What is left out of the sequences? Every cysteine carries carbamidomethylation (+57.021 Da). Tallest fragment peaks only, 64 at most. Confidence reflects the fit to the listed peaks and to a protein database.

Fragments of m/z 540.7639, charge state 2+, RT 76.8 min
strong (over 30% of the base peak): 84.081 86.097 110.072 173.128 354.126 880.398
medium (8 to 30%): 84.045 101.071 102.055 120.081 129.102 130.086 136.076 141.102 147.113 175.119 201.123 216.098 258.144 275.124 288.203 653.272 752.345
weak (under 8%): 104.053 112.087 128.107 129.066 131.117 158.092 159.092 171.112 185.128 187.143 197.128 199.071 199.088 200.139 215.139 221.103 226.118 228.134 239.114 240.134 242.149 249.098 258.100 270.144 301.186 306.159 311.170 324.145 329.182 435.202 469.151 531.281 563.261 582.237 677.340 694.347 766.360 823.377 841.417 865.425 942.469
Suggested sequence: TNVDEDFIK
Confidence: 90%
Modified residues: none | Error: -0.2 ppm | Share of listed intensity explained: 31% | Bonds covered: 3 of 8 | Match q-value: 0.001 | Measured neutral mass: 1079.513 Da | Order not shown by the fragments: T1-N2, D4-I8
Fragment ions: 147.113: y1 | 766.360: y6 | 865.425: y7 | 216.098: b2 | 129.102: y1-H2O | 130.086: y1-NH3 | 199.071: b2-NH3 | 84.045: immonium E-H2O | 84.081: immonium K-NH3 | 86.097: immonium L/I | 102.055: immonium E | 120.081: immonium F

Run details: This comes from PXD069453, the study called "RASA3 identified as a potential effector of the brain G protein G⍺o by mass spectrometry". Derived from Mus musculus. The sample: material: whole brain lysate immunoprecipitate; treatment: anti-Gαo IP, GDP; dose: 100 µM nucleotide; extract: gel plug in-gel tryptic digest. Proteolysis was carried out with trypsin. The peptide ions were fragmented by HCD; the mass spectrometer was Q Exactive Plus.